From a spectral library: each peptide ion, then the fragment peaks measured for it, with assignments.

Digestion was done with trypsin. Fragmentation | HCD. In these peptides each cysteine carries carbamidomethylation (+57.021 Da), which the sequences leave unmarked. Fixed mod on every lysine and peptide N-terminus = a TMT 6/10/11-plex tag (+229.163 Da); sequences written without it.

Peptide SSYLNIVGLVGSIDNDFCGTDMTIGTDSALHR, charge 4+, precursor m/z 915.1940
110.070 4 imm(H)
120.080 6 imm(F)
136.075 2 imm(Y)
143.117 3
157.096 3 int(VG)
175.118 12 y1
185.164 2
228.133 4 int(LN)
230.076 3 int(DN)
230.169 7 whole tag
252.144 3
270.180 5 int(IVG)
295.149 2 y2-17
312.176 7 y2
340.692 4
345.102 6 int(DND)
376.273 6
377.143 2 int(NDF)
397.714 10
404.232 3 b2
425.259 4 y3
431.744 3
434.132 3 int(CGTD)
440.259 2
454.255 15
475.342 3
492.169 2 int(DNDF)
496.297 3 y4
503.789 6
532.299 5
539.299 4 a3
567.294 25 b3
583.327 20 y5
588.424 3
627.858 3
652.382 2 a4
677.392 3
677.892 3
680.377 25 b4
698.354 6 y6
766.424 6 a5
790.939 4
793.416 4
794.419 100 b5
799.399 5 y7
856.420 36 y8
879.507 6 a6
883.489 2
907.501 34 b6
969.504 14 y9
1006.570 9 b7
1022.043 5
1063.591 32 b8
1070.551 14 y10
1176.675 3 b9
1201.591 13 y11
1293.733 2
1316.617 10 y12
1326.785 2
1417.665 5 y13
1456.673 3 y14-18
1474.684 15 y14
1634.714 9 y15
1781.785 4 y16
Reliability: firm

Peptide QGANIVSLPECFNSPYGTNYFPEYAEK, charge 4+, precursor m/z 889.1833
110.070 11
120.080 50 imm(F)
133.042 8 imm(C(cam))
136.075 57 imm(Y)
169.096 8
199.106 26 int(PE-28)
227.101 43 int(PE)
230.169 74 whole tag
233.127 10 int(PY-28)
248.179 7
261.122 7 int(PY)
357.208 10
358.226 9 b1
365.236 7
376.273 59 y1
387.131 19 int(PEC)
390.163 8 int(PEY)
393.231 9
415.248 8 b2
473.325 7
477.320 12
483.257 9 y6^2
486.284 17 b3
505.314 30 y2
530.317 6
553.799 8
576.351 40 y3
600.326 100 b4
603.335 7
616.309 8
648.240 6 int(PECFN)
667.352 11
667.854 24
668.354 34
685.414 18 a5
696.294 8 int(PYGTNY)
702.870 16
703.372 37
703.873 59
713.409 64 b5
733.402 14
735.271 8 int(PECFNS)
739.413 42 y4
759.914 15
760.414 27
812.476 40 b6
832.471 20
857.492 88
861.421 9
868.453 16 y5
871.509 8 a7
880.483 7
881.497 51 b7-18
899.507 49 b7
965.506 94 y6
979.534 8
980.540 11
984.596 8 a8
994.580 22 b8-18
1012.595 23 b8
1028.575 10
1112.573 15 y7
1196.615 6
1556.852 10
Reliability: firm